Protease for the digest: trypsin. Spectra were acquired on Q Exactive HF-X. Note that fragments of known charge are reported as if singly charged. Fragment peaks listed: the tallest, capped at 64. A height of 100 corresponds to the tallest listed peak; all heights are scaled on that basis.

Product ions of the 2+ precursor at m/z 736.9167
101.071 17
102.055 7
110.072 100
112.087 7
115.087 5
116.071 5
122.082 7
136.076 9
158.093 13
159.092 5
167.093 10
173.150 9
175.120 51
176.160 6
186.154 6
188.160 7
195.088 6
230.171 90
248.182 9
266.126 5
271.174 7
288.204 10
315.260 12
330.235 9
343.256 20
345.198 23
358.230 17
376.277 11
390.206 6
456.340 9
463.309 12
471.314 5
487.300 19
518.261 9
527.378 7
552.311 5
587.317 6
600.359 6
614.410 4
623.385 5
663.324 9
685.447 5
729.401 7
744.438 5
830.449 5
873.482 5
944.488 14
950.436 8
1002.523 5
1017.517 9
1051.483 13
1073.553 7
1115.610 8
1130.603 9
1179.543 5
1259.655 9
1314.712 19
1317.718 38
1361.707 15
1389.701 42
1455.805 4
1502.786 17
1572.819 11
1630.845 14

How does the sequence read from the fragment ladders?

For precursor m/z 736.9167 and charge 2+: neutral mass 1471.819 Da.

The y-ion series, read from the C-terminus, with a start of 19.018 (water plus a proton):
y1 175.120: +156.102 = R
y2 288.204: +113.084 = L/I
y 744.438: +456.234 = a gap of unknown composition
y 873.482: +129.044 = E
y 1002.523: +129.041 = E
y 1115.610: +113.087 = L/I
From the final y ion to the whole peptide (MH+): 357.22 = Q with the terminal +229.16

b ions in order from the N-terminus, measured from a proton (1.007):
b1 358.230: +357.223 = Q with the terminal +229.16
b2 471.314: +113.084 = L/I
b3 600.359: +129.045 = E
b4 729.401: +129.042 = E
b5 830.449: +101.048 = T
b6 944.488: +114.039 = N

The complement of y 288.204 lies 241.14 from b 944.488: a gap that fits L/I + Q (order open)

These steps get as far as [TMT6plex]-QLEETN(241.14 Da)LR, leaving the gaps open. I and L are not distinguished.

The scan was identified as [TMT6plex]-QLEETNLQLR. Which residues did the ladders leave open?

241.14 Da is LQ, whose residues add up to 241.143.
Peptide mass: 1471.820 Da (calculated).

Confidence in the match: near certain
Annotated peaks: 101.071 = immonium Q, 102.055 = immonium E, 112.087 = immonium R-NH3, 158.093 = y1-NH3, 175.120 = y1, 230.171 = whole tag, 271.174 = y2-NH3, 288.204 = y2, 330.235 = a1, 358.230 = b1, 471.314 = b2, 600.359 = b3, 729.401 = b4, 744.438 = y6, 830.449 = b5, 873.482 = y7, 944.488 = b6, 1002.523 = y8, 1115.610 = y9